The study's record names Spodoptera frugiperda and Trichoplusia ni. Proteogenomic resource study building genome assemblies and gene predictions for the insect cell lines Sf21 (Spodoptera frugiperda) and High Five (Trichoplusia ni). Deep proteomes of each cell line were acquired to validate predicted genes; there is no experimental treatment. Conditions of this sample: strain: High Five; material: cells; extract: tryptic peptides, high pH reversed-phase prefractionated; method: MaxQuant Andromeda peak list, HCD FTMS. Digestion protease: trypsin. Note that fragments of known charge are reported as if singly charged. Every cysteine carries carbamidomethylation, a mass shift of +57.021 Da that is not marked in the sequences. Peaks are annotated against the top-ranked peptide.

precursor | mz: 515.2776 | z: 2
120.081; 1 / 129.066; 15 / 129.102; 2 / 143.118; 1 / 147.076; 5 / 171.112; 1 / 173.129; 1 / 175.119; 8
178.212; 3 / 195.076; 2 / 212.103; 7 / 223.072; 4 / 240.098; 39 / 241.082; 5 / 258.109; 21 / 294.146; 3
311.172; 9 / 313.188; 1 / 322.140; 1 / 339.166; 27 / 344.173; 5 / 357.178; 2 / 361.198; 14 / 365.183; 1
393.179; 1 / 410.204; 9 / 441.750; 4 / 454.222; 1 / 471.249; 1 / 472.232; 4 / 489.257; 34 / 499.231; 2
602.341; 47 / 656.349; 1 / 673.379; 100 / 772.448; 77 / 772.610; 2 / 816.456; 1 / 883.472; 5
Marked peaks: 143.118 -> internal-VA-CO, 171.112 -> internal-VA, 175.119 -> y1, 240.098 -> b2-H2O, 241.082 -> b2-NH3, 258.109 -> b2, 313.188 -> internal-ALQ, 339.166 -> b3-H2O, 344.173 -> y2-NH3, 357.178 -> b3, 361.198 -> y2, 410.204 -> b4-H2O, 471.249 -> y3-H2O, 472.232 -> y3-NH3, 489.257 -> y3, 602.341 -> y4, 656.349 -> y5-NH3, 673.379 -> y5, 772.448 -> y6, 883.472 -> y7-NH3
First choice: EQVALQWR, 99%
Mods: none
Chemical formula: C46H72N14O13
Precursor error: +0.3 ppm
Share of listed intensity explained: 86%
Bonds covered: 6 of 7
Protein match: Protein crumbs (LOC113494059, A0A7E5VIH6)
Position in protein: 1705-1712
Stretches of unproven order: E1-Q2